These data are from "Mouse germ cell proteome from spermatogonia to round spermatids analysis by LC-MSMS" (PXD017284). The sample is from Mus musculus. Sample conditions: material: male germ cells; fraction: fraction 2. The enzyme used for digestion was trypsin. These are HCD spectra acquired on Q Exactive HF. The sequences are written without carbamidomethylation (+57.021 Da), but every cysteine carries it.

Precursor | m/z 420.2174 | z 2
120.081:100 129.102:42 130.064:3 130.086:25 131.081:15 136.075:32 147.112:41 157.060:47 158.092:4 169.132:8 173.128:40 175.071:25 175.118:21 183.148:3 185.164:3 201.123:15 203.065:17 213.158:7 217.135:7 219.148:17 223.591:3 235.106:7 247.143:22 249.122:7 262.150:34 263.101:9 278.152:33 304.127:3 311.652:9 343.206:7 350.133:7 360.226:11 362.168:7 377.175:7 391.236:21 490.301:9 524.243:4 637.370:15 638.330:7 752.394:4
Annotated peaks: [(147.112, "y1 +K"), (278.152, "y2 +M"), (391.236, "y3 +L"), (490.301, "y4 +V"), (637.370, "y5 +F"), (752.394, "y6 +D"), (203.065, "b2 +SD"), (350.133, "b3 +F"), (129.102, "y1-18"), (130.086, "y1-17"), (175.071, "a2"), (185.164, "int(VL-28)"), (213.158, "int(VL)"), (219.148, "int(FV-28)"), (235.106, "int(DF-28)"), (247.143, "int(FV)"), (263.101, "int(DF)"), (360.226, "int(FVL)"), (362.168, "int(DFV)"), (120.081, "imm F")]
Interpretation: SDFVLMK 0.99
Modified residues: none
Precursor error: -6.7 ppm
Bonds covered: 6 of 6
Source protein: VPS10 domain-containing receptor SorCS2 (Sorcs2, Q9EPR5)
Protein positions: 373-379
Taxon: Mus musculus
Observed mass: 838.420 Da